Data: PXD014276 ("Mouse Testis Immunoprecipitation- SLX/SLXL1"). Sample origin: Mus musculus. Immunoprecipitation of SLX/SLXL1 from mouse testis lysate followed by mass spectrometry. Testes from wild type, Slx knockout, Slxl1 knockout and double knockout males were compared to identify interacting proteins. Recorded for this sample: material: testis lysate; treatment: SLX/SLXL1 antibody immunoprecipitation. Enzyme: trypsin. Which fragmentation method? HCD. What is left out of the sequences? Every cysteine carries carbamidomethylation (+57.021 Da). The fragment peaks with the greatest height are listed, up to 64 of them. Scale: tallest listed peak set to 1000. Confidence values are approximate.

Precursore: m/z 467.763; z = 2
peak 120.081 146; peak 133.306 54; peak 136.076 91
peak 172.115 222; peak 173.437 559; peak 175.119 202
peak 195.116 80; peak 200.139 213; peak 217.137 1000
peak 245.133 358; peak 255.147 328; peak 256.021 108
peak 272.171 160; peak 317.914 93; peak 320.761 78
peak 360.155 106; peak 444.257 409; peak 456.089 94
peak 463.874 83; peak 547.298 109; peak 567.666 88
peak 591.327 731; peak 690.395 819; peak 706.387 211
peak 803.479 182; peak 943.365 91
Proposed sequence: MLVFATPR
Probability: 0.99
Mods: none; Elemental formula: C43H71N11O10S; Theoretical neutral mass: 933.5106 Da; Share of listed intensity explained: 66%; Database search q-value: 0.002; Protein: X-linked retinitis pigmentosa GTPase regulator (Rpgr, Q9R0X5); Position in protein: 361-368; Neutral mass: 933.511 Da; Cleavage: one end was not made by the enzyme; Order taken from the database: A5-T6
Fragment ions: F immonium 120.081, y1+ 175.119, a2+ 217.137, b2+ 245.133, y2-NH3+ 255.147, y2+ 272.171, y4+ 444.257, y5+ 591.327, y6+ 690.395, y7+ 803.479